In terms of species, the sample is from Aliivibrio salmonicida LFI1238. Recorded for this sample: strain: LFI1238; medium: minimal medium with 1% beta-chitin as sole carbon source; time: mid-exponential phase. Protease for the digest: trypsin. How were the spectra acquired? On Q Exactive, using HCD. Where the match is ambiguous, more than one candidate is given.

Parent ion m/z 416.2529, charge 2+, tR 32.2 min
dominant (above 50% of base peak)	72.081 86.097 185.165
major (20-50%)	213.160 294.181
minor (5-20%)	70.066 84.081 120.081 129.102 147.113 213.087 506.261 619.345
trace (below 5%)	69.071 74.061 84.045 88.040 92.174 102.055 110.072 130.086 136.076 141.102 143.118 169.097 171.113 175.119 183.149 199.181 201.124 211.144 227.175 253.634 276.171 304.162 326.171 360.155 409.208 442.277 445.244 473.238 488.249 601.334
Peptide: VILPDFK (very strong, 99%)
Mods: none
Molecular formula: C41H66N8O10
Monoisotopic mass: 830.4902 Da
Cleavages seen: 5 of 6
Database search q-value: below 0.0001
From protein: Trimethylamine-N-oxide reductase (torA, B6ES41)
Protein positions: 460-466
Organism: Aliivibrio salmonicida
Neutral mass: 830.491 Da
Order taken from the database: V1-I2
Identified fragments: 70.066 P immonium; 72.081 V immonium; 84.081 K-NH3 immonium; 86.097 L/I immonium; 88.040 D immonium; 120.081 F immonium; 129.102 y1-H2O+; 130.086 y1-NH3+; 147.113 y1+; 183.149 internal LP-CO; 185.165 a2+; 199.181 internal IL-CO; 211.144 internal LP; 213.087 internal PD; 213.160 b2+; 227.175 internal IL; 253.634 y4++; 276.171 y2-H2O+; 294.181 y2+; 326.171 internal LPD; 360.155 internal PDF; 409.208 y3+; 473.238 internal LPDF; 488.249 y4-H2O+; 506.261 y4+; 601.334 y5-H2O+; 619.345 y5+